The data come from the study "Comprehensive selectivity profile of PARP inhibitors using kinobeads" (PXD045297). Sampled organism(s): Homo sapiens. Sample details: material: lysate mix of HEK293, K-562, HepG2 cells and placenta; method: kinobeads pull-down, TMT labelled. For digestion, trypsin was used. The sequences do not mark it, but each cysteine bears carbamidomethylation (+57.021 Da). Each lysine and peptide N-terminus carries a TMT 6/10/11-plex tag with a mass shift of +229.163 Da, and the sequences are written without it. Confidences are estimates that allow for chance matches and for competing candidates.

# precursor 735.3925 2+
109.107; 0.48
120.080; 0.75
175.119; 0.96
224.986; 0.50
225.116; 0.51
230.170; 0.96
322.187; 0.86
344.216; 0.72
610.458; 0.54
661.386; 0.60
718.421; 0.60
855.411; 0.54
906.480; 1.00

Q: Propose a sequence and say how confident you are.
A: NLGFGMGIEFR
Estimated confidence: 99%

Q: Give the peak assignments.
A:
m/z 906.48: b7
m/z 175.12: y1
m/z 230.17: intact tag
m/z 322.19: y2
m/z 120.08: immonium F
m/z 344.22: b1
m/z 661.39: b4
m/z 718.42: b5

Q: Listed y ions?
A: y1 and y2.